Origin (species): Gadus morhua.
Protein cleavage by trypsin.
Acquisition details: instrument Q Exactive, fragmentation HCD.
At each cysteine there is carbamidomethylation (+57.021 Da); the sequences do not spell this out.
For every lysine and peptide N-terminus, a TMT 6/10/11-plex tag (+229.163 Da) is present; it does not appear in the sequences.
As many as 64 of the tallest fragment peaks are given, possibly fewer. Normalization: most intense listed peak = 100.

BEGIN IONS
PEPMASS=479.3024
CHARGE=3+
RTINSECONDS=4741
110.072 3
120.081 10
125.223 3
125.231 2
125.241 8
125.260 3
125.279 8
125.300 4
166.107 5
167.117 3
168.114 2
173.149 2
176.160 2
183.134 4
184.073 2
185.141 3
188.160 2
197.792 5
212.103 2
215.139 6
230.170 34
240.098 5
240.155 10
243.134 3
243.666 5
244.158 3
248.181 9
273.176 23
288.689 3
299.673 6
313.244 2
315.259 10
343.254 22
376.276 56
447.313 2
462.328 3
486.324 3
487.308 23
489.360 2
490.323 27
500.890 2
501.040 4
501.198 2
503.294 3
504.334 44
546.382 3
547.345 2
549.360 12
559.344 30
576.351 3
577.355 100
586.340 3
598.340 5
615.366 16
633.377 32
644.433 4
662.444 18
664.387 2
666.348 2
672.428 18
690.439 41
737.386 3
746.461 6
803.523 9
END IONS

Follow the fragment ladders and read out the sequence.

The neutral mass is 1434.885 Da for the 3+ precursor at m/z 479.3024.

y series, C-terminal residue first, counted from water plus a proton (19.018):
y1 376.276: +357.258 = K(+229.16)
y2 504.334: +128.058 = Q
y3 633.377: +129.043 = E
y4 746.461: +113.084 = L/I
Gap between the last y ion and the whole peptide (MH+): 689.43 = an unresolved gap

b ladder, starting at 1.007 for a proton, read from the N-terminus:
b1 343.254: +342.247 = L/I with the terminal +229.16
b2 490.323: +147.069 = F
b3 577.355: +87.032 = S
b4 690.439: +113.084 = L/I
b5 803.523: +113.084 = L/I
From the final b ion to the full peptide (MH+, water subtracted): 614.36 = an unresolved gap

Sequence matched: IFSILEQK (theoretical mass 1434.885 Da). The masses do not tell L from I, so that choice is not read from the ladders.

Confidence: confident
Assignments: immonium F at 120.081, internal LE-28 at 215.139, intact tag at 230.170, internal LE at 243.134, y2-17^2 at 244.158, a1 at 315.259, b1 at 343.254, y1 at 376.276, a2 at 462.328, y2-18 at 486.324, y2-17 at 487.308, b2 at 490.323, y2 at 504.334, a3 at 549.360, b3-18 at 559.344, b3 at 577.355, y3-18 at 615.366, y3 at 633.377, a4 at 662.444, b4-18 at 672.428, b4 at 690.439, y4 at 746.461, b5 at 803.523